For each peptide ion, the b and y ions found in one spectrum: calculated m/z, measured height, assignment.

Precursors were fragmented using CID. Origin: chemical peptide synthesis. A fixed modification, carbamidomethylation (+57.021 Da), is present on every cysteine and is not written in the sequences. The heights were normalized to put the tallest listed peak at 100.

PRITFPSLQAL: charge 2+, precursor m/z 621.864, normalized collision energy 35
> 203.139 4.00 "y2"
> 254.161 2.00 "b2"
> 331.198 5.00 "y3"
> 367.245 2.00 "b3"
> 400.227 1.00 "b7^2"
> 444.282 1.00 "y4"
> 456.769 6.00 "b8^2"
> 468.293 8.00 "b4"
> 520.798 60.01 "b9^2"
> 556.317 100.00 "b10^2"
> 573.338 1.00 "y10^2"
> 615.361 29.00 "b5"
> 628.366 11.00 "y6"
> 712.414 3.00 "b6"
> 775.435 6.00 "y7"
> 799.446 6.00 "b7"
> 876.483 1.00 "y8"
> 912.530 20.00 "b8"
> 989.567 1.00 "y9"
> 1040.589 12.00 "b9"
> 1111.626 2.00 "b10"

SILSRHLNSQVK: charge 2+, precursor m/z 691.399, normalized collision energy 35
> 201.123 1.00 "b2"
> 246.181 4.00 "y2"
> 314.207 3.00 "b3"
> 347.703 1.00 "b6^2"
> 374.240 2.00 "y3"
> 401.239 2.00 "b4"
> 404.245 2.00 "b7^2"
> 413.233 2.00 "y7^2"
> 461.272 21.00 "y4"
> 491.283 1.00 "y8^2"
> 504.783 10.00 "b9^2"
> 534.799 7.00 "y9^2"
> 557.341 15.00 "b5"
> 568.812 100.00 "b10^2"
> 575.315 15.00 "y5"
> 591.341 12.00 "y10^2"
> 618.346 62.99 "b11^2"
> 647.883 7.00 "y11^2"
> 694.399 3.00 "b6"
> 807.484 25.00 "b7"
> 825.458 13.00 "y7"
> 921.526 18.99 "b8"
> 981.559 2.00 "y8"
> 1008.559 6.00 "b9"
> 1068.591 8.00 "y9"
> 1136.617 15.00 "b10"
> 1181.675 4.00 "y10"
> 1235.686 9.00 "b11"

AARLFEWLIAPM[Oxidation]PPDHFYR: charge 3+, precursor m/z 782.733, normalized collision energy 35
> 243.129 2.06 "y3^2"
> 280.171 1.03 "b5^2"
> 299.183 2.06 "b3"
> 311.658 3.09 "y4^2"
> 338.182 4.12 "y2"
> 369.172 2.06 "y5^2"
> 412.267 3.09 "b4"
> 417.698 5.15 "y6^2"
> 437.732 5.15 "b7^2"
> 466.225 29.91 "y7^2"
> 485.251 7.21 "y3"
> 494.274 26.81 "b8^2"
> 539.742 4.12 "y8^2"
> 550.816 20.62 "b9^2"
> 559.335 3.09 "b5"
> 586.335 10.31 "b10^2"
> 588.269 90.72 "y9^2"
> 622.310 21.66 "y4"
> 623.787 30.93 "y10^2"
> 634.861 6.19 "b11^2"
> 680.329 9.28 "y11^2"
> 688.378 11.34 "b6"
> 708.379 6.19 "b12^2"
> 736.871 8.25 "y12^2"
> 737.337 11.34 "y5"
> 756.905 8.25 "b13^2"
> 805.432 2.06 "b14^2"
> 829.911 5.15 "y13^2"
> 834.389 11.34 "y6"
> 862.945 2.06 "b15^2"
> 874.457 16.49 "b7"
> 894.432 3.09 "y14^2"
> 931.442 90.72 "y7"
> 967.967 4.12 "y15^2"
> 987.541 38.13 "b8"
> 1005.009 6.19 "b17^2"
> 1024.509 4.12 "y16^2"
> 1078.477 7.21 "y8"
> 1086.540 10.31 "b18^2"
> 1100.625 30.93 "b9"
> 1102.559 7.21 "y17^2"
> 1171.662 100.00 "b10"
> 1175.530 79.39 "y9"
> 1246.567 13.40 "y10"
> 1359.651 2.06 "y11"
> 1415.750 8.25 "b12"

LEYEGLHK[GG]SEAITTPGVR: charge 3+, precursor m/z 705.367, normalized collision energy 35
> 214.634 4.00 "y4^2"
> 243.134 10.00 "b2"
> 265.158 2.00 "y5^2"
> 315.682 1.00 "y6^2"
> 331.209 2.00 "y3"
> 372.224 2.00 "y7^2"
> 406.197 5.00 "b3"
> 407.743 3.00 "y8^2"
> 428.262 36.01 "y4"
> 472.264 1.00 "y9^2"
> 515.780 1.00 "y10^2"
> 529.309 35.01 "y5"
> 535.240 6.00 "b4"
> 542.775 5.00 "b8^2"
> 586.291 11.00 "b9^2"
> 592.261 4.00 "b5"
> 630.357 100.00 "y6"
> 636.849 6.00 "y11^2"
> 650.812 26.00 "b10^2"
> 686.331 89.01 "b11^2"
> 742.873 47.00 "b12^2"
> 743.441 89.01 "y7"
> 761.920 5.00 "y13^2"
> 790.431 23.00 "y14^2"
> 793.396 17.00 "b13^2"
> 814.478 32.01 "y8"
> 842.404 7.00 "b7"
> 843.920 16.00 "b14^2"
> 854.952 13.00 "y15^2"
> 892.447 2.00 "b15^2"
> 920.957 2.00 "b16^2"
> 936.484 26.00 "y16^2"
> 943.521 8.00 "y9"
> 970.492 3.00 "b17^2"
> 1001.005 2.00 "y17^2"
> 1030.553 5.00 "y10"
> 1084.542 1.00 "b8"
> 1171.574 1.00 "b9"
> 1300.617 1.00 "b10"
> 1371.654 2.00 "b11"

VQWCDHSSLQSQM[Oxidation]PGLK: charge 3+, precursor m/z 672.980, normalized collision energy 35
> 228.134 7.00 "b2"
> 260.197 2.00 "y2"
> 317.218 2.00 "y3"
> 388.702 2.00 "y7^2"
> 413.669 2.00 "b6^2"
> 414.271 14.00 "y4"
> 452.731 4.00 "y8^2"
> 457.185 2.00 "b7^2"
> 500.701 4.00 "b8^2"
> 509.273 5.00 "y9^2"
> 552.790 5.00 "y10^2"
> 557.243 7.00 "b9^2"
> 561.307 9.00 "y5"
> 574.244 2.00 "b4"
> 596.306 3.00 "y11^2"
> 621.272 15.00 "b10^2"
> 664.835 6.00 "y12^2"
> 689.271 4.00 "b5"
> 722.348 3.00 "y13^2"
> 728.817 3.00 "b12^2"
> 776.397 15.00 "y7"
> 802.335 18.01 "b13^2"
> 826.330 1.00 "b6"
> 850.861 2.00 "b14^2"
> 879.372 4.00 "b15^2"
> 895.403 100.00 "y15^2"
> 904.456 9.00 "y8"
> 913.362 3.00 "b7"
> 935.914 7.00 "b16^2"
> 959.433 3.00 "y16^2"
> 1000.394 3.00 "b8"
> 1017.540 1.00 "y9"
> 1113.478 3.00 "b9"

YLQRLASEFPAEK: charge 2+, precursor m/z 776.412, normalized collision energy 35
> 276.155 6.00 "y2"
> 347.193 5.00 "y3"
> 373.221 3.00 "b6^2"
> 416.737 6.00 "b7^2"
> 444.245 50.98 "y4"
> 496.258 2.00 "y9^2"
> 554.793 2.00 "b9^2"
> 561.314 8.00 "b4"
> 574.309 5.00 "y10^2"
> 591.314 40.99 "y5"
> 603.319 2.00 "b10^2"
> 638.838 7.00 "b11^2"
> 674.398 7.00 "b5"
> 694.880 5.00 "y12^2"
> 703.359 6.00 "b12^2"
> 720.356 7.00 "y6"
> 745.436 36.01 "b6"
> 807.388 18.01 "y7"
> 832.468 10.00 "b7"
> 878.425 6.00 "y8"
> 961.510 79.98 "b8"
> 991.509 11.00 "y9"
> 1108.579 100.00 "b9"
> 1147.611 3.00 "y10"
> 1205.631 3.00 "b10"
> 1275.669 2.00 "y11"
> 1276.668 20.00 "b11"
> 1388.753 1.00 "y12"
> 1405.711 27.00 "b12"

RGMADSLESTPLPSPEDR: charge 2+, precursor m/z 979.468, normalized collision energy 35
> 290.146 4.00 "y2"
> 345.170 2.00 "b3"
> 416.207 5.00 "b4"
> 516.241 5.00 "y4"
> 531.234 77.98 "b5"
> 549.775 1.00 "y10^2"
> 603.273 1.00 "y5"
> 618.266 3.00 "b6"
> 700.326 14.00 "y6"
> 714.354 1.00 "y13^2"
> 731.350 5.00 "b7"
> 770.377 1.00 "b15^2"
> 807.386 2.00 "y15^2"
> 813.410 2.00 "y7"
> 860.393 31.01 "b8"
> 872.907 2.00 "y16^2"
> 892.412 2.00 "b17^2"
> 910.463 18.99 "y8"
> 947.425 21.00 "b9"
> 1011.511 6.00 "y9"
> 1048.473 12.00 "b10"
> 1098.543 32.01 "y10"
> 1145.526 1.00 "b11"
> 1227.585 4.00 "y11"
> 1258.610 28.00 "b12"
> 1340.669 4.00 "y12"
> 1427.701 100.00 "y13"
> 1442.694 8.00 "b14"
> 1542.728 2.00 "y14"
> 1668.790 16.00 "b16"
> 1744.806 2.00 "y16"
> 1783.817 36.01 "b17"
> 1801.827 7.00 "y17"

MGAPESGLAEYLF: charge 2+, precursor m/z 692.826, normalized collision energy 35
> 260.106 17.54 "b3"
> 279.170 17.54 "y2"
> 357.159 3.51 "b4"
> 442.234 33.33 "y3"
> 486.202 43.87 "b5"
> 571.276 36.85 "y4"
> 573.234 19.30 "b6"
> 630.255 19.30 "b7"
> 642.313 82.48 "y5"
> 743.339 94.77 "b8"
> 755.397 5.26 "y6"
> 812.419 21.06 "y7"
> 814.376 40.36 "b9"
> 899.451 47.39 "y8"
> 943.419 98.29 "b10"
> 1028.494 3.51 "y9"
> 1106.482 100.00 "b11"
> 1125.546 22.81 "y10"
> 1219.566 68.42 "b12"

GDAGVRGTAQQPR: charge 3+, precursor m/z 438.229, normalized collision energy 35
> 173.056 13.00 "b2"
> 175.119 4.00 "y1"
> 200.619 2.00 "y3^2"
> 244.093 12.00 "b3"
> 264.648 6.00 "y4^2"
> 272.172 14.00 "y2"
> 278.646 2.00 "b6^2"
> 300.167 5.00 "y5^2"
> 301.114 8.00 "b4"
> 307.156 1.00 "b7^2"
> 350.690 2.00 "y6^2"
> 357.680 8.00 "b8^2"
> 379.201 7.00 "y7^2"
> 393.199 16.00 "b9^2"
> 400.183 40.99 "b5"
> 457.228 1.00 "b10^2"
> 457.252 100.00 "y8^2"
> 506.786 43.99 "y9^2"
> 521.257 9.00 "b11^2"
> 528.289 25.00 "y4"
> 535.297 77.00 "y10^2"
> 556.284 7.00 "b6"
> 569.784 3.00 "b12^2"
> 570.815 95.02 "y11^2"
> 599.326 20.00 "y5"
> 613.305 1.00 "b7"
> 628.329 1.00 "y12^2"
> 700.374 1.00 "y6"
> 714.353 2.00 "b8"
> 757.395 2.00 "y7"
> 785.390 2.00 "b9"

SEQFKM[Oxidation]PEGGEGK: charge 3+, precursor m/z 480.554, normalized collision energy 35
> 204.134 4.00 "y2"
> 217.082 17.00 "b2"
> 337.161 13.00 "y7^2"
> 345.140 6.00 "b3"
> 384.173 6.00 "b6^2"
> 390.198 2.00 "y4"
> 410.679 3.00 "y8^2"
> 432.700 2.00 "b7^2"
> 447.220 14.00 "y5"
> 474.726 10.00 "y9^2"
> 492.209 4.00 "b4"
> 497.221 5.00 "b8^2"
> 525.732 1.00 "b9^2"
> 548.261 32.01 "y10^2"
> 576.262 2.00 "y6"
> 612.290 100.00 "y11^2"
> 618.764 5.00 "b11^2"
> 620.304 6.00 "b5"
> 647.274 2.00 "b12^2"
> 673.315 12.00 "y7"
> 676.811 1.00 "y12^2"
> 767.339 5.00 "b6"
> 820.351 2.00 "y8"

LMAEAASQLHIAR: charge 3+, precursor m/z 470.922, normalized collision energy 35
> 245.132 12.00 "b2"
> 246.156 2.00 "y2"
> 316.169 2.00 "b3"
> 412.741 3.00 "y7^2"
> 445.212 2.00 "b4"
> 448.259 6.00 "y8^2"
> 483.778 12.00 "y9^2"
> 516.249 1.00 "b5"
> 548.299 10.00 "y10^2"
> 583.817 100.00 "y11^2"
> 649.338 14.00 "y12^2"